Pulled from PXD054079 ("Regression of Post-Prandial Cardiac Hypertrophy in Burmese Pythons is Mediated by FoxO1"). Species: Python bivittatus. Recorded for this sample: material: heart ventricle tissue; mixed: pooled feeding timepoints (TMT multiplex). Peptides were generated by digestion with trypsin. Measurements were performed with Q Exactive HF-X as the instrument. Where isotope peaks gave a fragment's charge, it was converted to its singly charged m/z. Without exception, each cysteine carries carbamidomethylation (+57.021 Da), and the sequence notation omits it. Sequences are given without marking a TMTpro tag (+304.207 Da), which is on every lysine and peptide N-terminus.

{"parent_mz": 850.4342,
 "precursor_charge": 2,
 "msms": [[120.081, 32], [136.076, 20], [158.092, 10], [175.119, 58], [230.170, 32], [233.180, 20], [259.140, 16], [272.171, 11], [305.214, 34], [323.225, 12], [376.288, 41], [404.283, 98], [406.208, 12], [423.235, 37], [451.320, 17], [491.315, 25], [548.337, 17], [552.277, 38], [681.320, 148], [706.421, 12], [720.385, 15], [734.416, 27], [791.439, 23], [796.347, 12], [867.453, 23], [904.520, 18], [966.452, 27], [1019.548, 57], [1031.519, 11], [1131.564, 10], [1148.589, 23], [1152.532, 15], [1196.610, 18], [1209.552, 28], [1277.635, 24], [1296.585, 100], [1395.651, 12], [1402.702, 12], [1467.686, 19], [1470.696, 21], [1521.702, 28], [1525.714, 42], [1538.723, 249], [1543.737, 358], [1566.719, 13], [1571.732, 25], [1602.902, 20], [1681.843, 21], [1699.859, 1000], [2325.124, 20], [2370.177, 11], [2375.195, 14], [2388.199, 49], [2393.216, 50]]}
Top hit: VSGWGLDEEFTR - 99%
Mods: only the fixed ones; Elemental formula: C70[13C]7H115N17[15N]2O24; Theoretical neutral mass: 1698.8538 Da; Precursor mass error: +0.0 ppm; Intensity explained: 63%; Protein match: Complement factor I-like (LOC103056264, A0A9F2R709); Protein positions: 490-501; Taxon: Python bivittatus; Precursor neutral mass: 1698.854 Da; Order taken from the database: F10-T11
Fragment matches:
F immonium	120.081
y1-NH3	158.092
y1	175.119
y2-NH3	259.140
whole tag	305.214
a1	376.288
b1	404.283
y3-NH3	406.208
y3	423.235
b2	491.315
b3	548.337
y4	552.277
y5	681.320
a4	706.421
b4	734.416
b5	791.439
y6	796.347
b6	904.520
y8	966.452
b7	1019.548
b8	1148.589
y9	1152.532
y10	1209.552
b9	1277.635
y11	1296.585
parent	1699.859